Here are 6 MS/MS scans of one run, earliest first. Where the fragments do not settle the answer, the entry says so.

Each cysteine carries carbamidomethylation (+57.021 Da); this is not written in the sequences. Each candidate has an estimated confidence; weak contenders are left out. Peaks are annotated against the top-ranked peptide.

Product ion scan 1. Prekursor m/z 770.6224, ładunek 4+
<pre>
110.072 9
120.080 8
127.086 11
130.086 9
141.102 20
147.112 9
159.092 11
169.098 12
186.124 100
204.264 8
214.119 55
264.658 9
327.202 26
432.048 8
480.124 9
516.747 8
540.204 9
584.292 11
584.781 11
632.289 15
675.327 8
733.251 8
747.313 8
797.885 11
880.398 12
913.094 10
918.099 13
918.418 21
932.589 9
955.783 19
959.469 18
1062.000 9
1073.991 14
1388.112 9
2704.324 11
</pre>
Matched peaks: 110.072 = imm H; 130.086 = y1-NH3+; 147.112 = y1+; 159.092 = imm W; 186.124 = a2+; 214.119 = b2+; 327.202 = b3+; 584.292 = y11++; 632.289 = y6+; 747.313 = y7+; 880.398 = y24+++; 918.099 = y25+++; 955.783 = y26+++; 959.469 = y9+
Likeliest peptide: NVIIWGNHSSSQYPDVNHAVIDSPDGEK with an M+1 precursor
Confidence: 85%
Competing matches: nothing close
Matched intensity: 59%
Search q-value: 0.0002
From protein: Malate dehydrogenase (LOC112273839, A9TI25)
Position in protein: 181-208
Species: Physcomitrium patens

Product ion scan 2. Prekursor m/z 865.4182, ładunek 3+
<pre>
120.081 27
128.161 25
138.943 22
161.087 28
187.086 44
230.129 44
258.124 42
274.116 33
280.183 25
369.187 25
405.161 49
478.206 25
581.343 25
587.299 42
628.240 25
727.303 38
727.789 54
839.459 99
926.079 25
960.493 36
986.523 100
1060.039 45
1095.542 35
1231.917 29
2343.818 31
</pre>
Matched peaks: 120.081 = imm F; 230.129 = a2+; 258.124 = b2+; 405.161 = b3+; 478.206 = internal DQPH; 839.459 = y7+; 960.493 = y16++; 986.523 = y8+; 1060.039 = y18++; 1095.542 = y19++
Likeliest peptide: AWM[Oxidation]AAQDQPHEN[Deamidated]LVFPEEVLPR
Confidence: 75%
Competing matches: AWM[Oxidation]AAQDQ[Deamidated]PHENLVFPEEVLPR (10%)
Too few site-determining ions to place the modification firmly.
From protein: Photosystem II D2 protein (psbD, Q6YXN8)
Position in protein: 328-349
Species: Physcomitrium patens

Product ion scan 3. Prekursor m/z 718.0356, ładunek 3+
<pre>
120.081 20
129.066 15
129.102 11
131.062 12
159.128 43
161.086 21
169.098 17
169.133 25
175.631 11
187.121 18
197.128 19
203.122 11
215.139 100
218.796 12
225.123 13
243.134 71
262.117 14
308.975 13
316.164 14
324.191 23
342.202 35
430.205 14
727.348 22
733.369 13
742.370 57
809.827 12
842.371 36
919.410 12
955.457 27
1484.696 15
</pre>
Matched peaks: 120.081 = imm F; 129.066 = internal AG; 129.102 = y1-H2O+; 169.098 = internal PA; 169.133 = internal PV-CO; 197.128 = internal PV; 215.139 = a2+; 225.123 = b2-H2O+; 243.134 = b2+; 262.117 = internal FN; 316.164 = internal PAF; 324.191 = b3-H2O+; 342.202 = b3+; 430.205 = internal PAFN; 727.348 = y8+; 733.369 = y15-H2O++; 742.370 = y15++; 842.371 = y9+; 955.457 = y10+
Likeliest peptide: EIVMPVPAFNVIN[Deamidated]GGSHAGNK
Confidence: 90%
Competing matches: nothing close
Mass error: +3.1 ppm
Matched intensity: 75%
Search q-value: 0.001

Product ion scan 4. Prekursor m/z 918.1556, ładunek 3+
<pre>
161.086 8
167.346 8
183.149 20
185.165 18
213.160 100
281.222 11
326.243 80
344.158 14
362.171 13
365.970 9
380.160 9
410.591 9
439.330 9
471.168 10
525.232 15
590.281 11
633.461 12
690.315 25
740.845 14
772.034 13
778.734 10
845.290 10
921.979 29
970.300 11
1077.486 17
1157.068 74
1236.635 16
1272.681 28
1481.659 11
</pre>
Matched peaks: 185.165 = a2+; 213.160 = b2+; 326.243 = b3+; 439.330 = b4+; 921.979 = y18++; 1157.068 = y22++; 1236.635 = y12+
Likeliest peptide: VLLLPEEDPSATHIMVATGTGIAPYR with an M+1 precursor
Confidence: 60%
Competing matches: nothing close

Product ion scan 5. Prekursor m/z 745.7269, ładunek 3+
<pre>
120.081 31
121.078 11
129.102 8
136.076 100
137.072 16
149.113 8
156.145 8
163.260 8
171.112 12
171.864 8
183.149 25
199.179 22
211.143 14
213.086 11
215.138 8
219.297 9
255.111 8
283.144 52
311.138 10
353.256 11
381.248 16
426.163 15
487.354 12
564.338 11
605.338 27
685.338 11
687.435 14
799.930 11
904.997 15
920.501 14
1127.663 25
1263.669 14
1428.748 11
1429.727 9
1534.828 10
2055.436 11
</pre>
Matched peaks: 120.081 = imm F; 129.102 = y1-H2O+; 136.076 = imm Y; 171.112 = internal LG; 183.149 = internal PL-CO; 211.143 = internal PL; 213.086 = internal DP; 215.138 = internal TL; 283.144 = a2+; 311.138 = b2+; 381.248 = internal PLGL; 426.163 = b3+; 487.354 = y4+; 564.338 = y10++; 687.435 = y6+; 799.930 = y15++; 904.997 = y17++; 1127.663 = y10+; 1428.748 = y13+
Likeliest peptide: YFDPLGLADDPETLAELKVK with an M+1 precursor
Confidence: 90%
Competing matches: nothing close
Matched intensity: 66%
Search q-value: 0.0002
From protein: Chlorophyll a-b binding protein, chloroplastic (LOC112296073, A0A2K1IZ77)
Position in protein: 236-255
Species: Physcomitrium patens

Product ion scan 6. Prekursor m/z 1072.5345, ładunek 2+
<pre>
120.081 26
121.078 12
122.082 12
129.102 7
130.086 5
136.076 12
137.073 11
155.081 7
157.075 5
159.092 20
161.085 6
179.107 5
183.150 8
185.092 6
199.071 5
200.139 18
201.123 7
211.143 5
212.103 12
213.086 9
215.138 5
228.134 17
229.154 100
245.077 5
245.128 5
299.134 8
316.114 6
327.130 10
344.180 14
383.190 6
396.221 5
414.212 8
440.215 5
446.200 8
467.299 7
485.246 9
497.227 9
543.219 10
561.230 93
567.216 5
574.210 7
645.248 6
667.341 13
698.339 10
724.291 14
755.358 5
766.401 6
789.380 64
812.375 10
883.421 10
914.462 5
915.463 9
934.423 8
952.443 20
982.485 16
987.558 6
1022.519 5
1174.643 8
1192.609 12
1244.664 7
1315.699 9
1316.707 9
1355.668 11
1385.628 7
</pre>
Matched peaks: 120.081 = imm F; 136.076 = imm Y; 155.081 = internal GP; 185.092 = internal DP-CO; 200.139 = a3+; 201.123 = internal VT; 211.143 = y2-H2O+; 212.103 = internal GGP; 213.086 = internal DP; 228.134 = b3+; 229.154 = y2+; 299.134 = internal PGGS; 344.180 = y3+; 383.190 = internal PLGD; 446.200 = internal PGGSF; 561.230 = internal PGGSFD; 667.341 = b8+; 766.401 = b9+; 789.380 = y8+; 934.423 = y9-H2O+; 952.443 = y9+; 982.485 = b11+; 1192.609 = b13+; 1355.668 = b14+
Likeliest peptide: VAGGPLGDVTDPIYPGGSFDPL
Confidence: 90%
Competing matches: nothing close
Mass error: +3.3 ppm
Matched intensity: 62%
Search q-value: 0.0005

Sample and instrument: Sample from Physcomitrium patens. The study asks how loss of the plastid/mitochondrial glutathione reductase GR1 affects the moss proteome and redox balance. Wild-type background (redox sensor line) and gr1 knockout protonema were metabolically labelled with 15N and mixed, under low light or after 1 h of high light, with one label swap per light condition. Proteins were cut into peptides with trypsin. The instrument in this experiment was Q Exactive; ions were fragmented by HCD.